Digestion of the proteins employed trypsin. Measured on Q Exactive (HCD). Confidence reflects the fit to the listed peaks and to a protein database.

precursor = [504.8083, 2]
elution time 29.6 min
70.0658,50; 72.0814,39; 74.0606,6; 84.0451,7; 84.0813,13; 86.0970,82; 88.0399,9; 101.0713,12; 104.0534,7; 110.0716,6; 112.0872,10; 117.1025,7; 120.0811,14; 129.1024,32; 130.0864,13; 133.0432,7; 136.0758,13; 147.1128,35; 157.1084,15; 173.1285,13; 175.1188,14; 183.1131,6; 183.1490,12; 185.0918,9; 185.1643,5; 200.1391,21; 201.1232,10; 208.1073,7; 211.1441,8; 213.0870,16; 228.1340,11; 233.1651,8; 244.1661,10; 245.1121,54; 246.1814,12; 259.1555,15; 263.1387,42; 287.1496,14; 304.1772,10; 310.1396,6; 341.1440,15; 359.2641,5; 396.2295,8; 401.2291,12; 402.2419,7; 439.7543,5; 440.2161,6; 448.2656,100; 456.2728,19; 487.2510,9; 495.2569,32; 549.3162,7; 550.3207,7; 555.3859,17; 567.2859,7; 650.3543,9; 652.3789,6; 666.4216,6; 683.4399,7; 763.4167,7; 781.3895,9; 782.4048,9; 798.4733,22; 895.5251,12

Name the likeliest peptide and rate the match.
- LPDQPVIVK | confident, 99%

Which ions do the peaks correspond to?
y1 (147.1128), y2 (246.1814), y3 (359.2641), y5 (555.3859), y6 (683.4399), y7 (798.4733), y8 (895.5251), y8++ (448.2656), b2 (211.1441), b6 (650.3543), y1-H2O (129.1024), y1-NH3 (130.0864), y6-NH3 (666.4216), y8-NH3++ (439.7543), a2 (183.1490), PD-CO internal (185.0918), PD internal (213.0870), PDQ internal (341.1440), DQPV internal (440.2161), P immonium (70.0658), V immonium (72.0814), Q-NH3 immonium (84.0451), K-NH3 immonium (84.0813), L/I immonium (86.0970), D immonium (88.0399), Q immonium (101.0713)

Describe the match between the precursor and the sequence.
The calculated m/z comes out at 504.8080, for an error of +0.5 ppm.